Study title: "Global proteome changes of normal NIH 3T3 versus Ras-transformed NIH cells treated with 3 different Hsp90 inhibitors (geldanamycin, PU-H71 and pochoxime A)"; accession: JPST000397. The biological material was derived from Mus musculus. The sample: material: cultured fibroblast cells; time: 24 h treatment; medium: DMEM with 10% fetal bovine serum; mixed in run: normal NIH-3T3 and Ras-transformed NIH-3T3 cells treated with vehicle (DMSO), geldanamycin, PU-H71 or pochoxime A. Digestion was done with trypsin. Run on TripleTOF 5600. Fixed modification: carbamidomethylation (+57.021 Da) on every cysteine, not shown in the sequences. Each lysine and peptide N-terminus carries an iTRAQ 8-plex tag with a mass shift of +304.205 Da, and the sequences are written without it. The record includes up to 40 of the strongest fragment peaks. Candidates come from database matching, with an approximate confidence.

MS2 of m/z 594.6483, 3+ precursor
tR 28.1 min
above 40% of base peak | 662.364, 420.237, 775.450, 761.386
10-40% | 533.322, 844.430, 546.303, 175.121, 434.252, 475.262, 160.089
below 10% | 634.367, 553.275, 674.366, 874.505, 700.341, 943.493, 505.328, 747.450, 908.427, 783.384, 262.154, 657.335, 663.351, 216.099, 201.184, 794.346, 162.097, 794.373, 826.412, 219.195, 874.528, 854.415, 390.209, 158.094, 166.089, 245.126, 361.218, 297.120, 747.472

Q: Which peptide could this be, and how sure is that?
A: DIELVM[+15.9949]SQANVSR (0.99)

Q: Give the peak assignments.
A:
m/z 662.364: b3
m/z 420.237: b1
m/z 775.450: b4
m/z 761.386: y7
m/z 533.322: b2
m/z 844.430: y8-CH4SO
m/z 546.303: y5
m/z 175.121: y1
m/z 475.262: y4
m/z 634.367: a3
m/z 674.366: y6
m/z 943.493: y9-CH4SO
m/z 505.328: a2
m/z 908.427: y8
m/z 262.154: y2
m/z 657.335: y6-NH3
m/z 216.099: SQ internal
m/z 874.528: b5
m/z 158.094: y1-NH3
m/z 245.126: y2-NH3
m/z 361.218: y3

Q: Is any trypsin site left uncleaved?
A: None present.